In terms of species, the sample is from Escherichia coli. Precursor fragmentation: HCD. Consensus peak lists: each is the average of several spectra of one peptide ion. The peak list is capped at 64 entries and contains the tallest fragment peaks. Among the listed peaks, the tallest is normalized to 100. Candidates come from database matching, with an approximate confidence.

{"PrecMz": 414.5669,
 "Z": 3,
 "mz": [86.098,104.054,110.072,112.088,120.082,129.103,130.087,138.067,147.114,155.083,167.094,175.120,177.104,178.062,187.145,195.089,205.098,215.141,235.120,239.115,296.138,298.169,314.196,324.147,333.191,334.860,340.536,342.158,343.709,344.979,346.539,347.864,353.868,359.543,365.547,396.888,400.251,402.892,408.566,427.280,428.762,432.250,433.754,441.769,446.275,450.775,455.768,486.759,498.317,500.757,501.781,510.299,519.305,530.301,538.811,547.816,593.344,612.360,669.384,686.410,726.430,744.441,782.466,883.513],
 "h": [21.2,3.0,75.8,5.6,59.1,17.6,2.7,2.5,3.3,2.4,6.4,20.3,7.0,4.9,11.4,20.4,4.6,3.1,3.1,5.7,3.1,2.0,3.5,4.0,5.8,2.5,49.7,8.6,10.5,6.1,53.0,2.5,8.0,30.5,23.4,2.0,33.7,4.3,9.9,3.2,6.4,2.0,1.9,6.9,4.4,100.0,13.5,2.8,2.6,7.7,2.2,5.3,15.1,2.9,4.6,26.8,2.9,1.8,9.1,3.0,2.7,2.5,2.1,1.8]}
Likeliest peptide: FGHTLGNALRR
How sure: 0.99
Share of listed intensity explained: 74%
Protein: DNA-directed RNA polymerase subunit alpha (rpoA, P0A7Z4)
Protein positions: 35-45
Species: Escherichia coli
Ions assigned:
86.098 → imm L/I
110.072 → imm H
112.088 → imm R-NH3
120.082 → imm F
167.094 → int GH-CO
175.120 → y1+
177.104 → a2+
187.145 → int TL-CO
195.089 → int GH
205.098 → b2+
215.141 → int TL
239.115 → int HT
296.138 → int GHT
314.196 → y2-NH3+
324.147 → b3-H2O+
342.158 → b3+
343.709 → y6++
346.539 → y9+++
365.547 → y10+++
400.251 → y7++
408.566 → parent-H2O+++
427.280 → y3-NH3+
441.769 → y8-H2O++
450.775 → y8++
498.317 → y4-NH3+
510.299 → y9-H2O++
519.305 → y9++
538.811 → y10-H2O++
547.816 → y10++
612.360 → y5-NH3+
669.384 → y6-NH3+
686.410 → y6+
782.466 → y7-NH3+
883.513 → y8-NH3+